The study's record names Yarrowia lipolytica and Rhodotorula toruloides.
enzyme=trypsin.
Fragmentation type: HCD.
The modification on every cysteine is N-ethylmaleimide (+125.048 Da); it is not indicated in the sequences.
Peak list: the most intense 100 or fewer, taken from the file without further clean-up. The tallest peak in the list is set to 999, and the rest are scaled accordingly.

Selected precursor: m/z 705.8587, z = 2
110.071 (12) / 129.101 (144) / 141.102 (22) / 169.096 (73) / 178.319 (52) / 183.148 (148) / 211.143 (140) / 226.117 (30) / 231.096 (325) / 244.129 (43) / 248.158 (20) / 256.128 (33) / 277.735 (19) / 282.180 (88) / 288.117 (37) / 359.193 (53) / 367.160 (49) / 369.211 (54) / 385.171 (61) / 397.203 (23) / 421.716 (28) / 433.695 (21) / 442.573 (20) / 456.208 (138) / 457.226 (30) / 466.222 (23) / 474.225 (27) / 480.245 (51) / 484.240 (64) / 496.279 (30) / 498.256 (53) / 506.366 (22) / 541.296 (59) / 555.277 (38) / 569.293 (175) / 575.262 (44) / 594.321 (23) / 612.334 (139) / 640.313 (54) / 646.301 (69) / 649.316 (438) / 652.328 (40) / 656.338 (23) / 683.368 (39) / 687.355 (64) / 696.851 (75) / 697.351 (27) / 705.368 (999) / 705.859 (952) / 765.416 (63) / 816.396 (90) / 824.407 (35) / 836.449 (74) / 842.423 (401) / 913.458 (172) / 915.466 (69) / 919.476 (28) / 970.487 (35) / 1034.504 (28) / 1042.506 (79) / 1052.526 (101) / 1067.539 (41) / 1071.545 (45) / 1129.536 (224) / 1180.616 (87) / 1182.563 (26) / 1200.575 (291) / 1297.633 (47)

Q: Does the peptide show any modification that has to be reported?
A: Negative.

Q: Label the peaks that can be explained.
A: 231.096 is y2 +PD | 359.193 is y3 +K | 474.225 is y4 +D | 575.262 is y5 +T | 646.301 is y6 +A | 842.423 is y8 +PV | 421.716 is y8(2+) | 913.458 is y9 +A | 457.226 is y9(2+) | 1042.506 is y10 +E | 1129.536 is y11 +S | 1200.575 is y12 +A | 1297.633 is y13 +P | 649.316 is y13(2+) | 211.143 is b2 +LP | 282.180 is b3 +A | 369.211 is b4 +S | 498.256 is b5 +E | 569.293 is b6 +A | 765.416 is b8 +PV | 836.449 is b9 +A | 1052.526 is b11 +TD | 1180.616 is b12 +K | 456.208 is y4-H2O | 824.407 is y8-H2O | 1182.563 is y12-H2O | 640.313 is y13-H2O(2+) | 480.245 is b5-H2O | 919.476 is b10-H2O | 1034.504 is b11-H2O | 183.148 is a2 | 541.296 is a6 | 696.851 is precursor-H2O(2+) | 705.859 is precursor(2+) | 141.102 is internal-PA-CO | 169.096 is internal-PA | 244.129 is internal-DK | 256.128 is internal-PAS | 288.117 is internal-ASE | 385.171 is internal-PASE | 484.240 is internal-PVATD | 612.334 is internal-PVATDK | 697.351 is precursor-H2O(2+) isotope

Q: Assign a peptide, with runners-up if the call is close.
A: LPASEAPVATDKPD
Chance of being right: 99%
Next best: nothing close

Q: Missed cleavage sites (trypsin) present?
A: None present.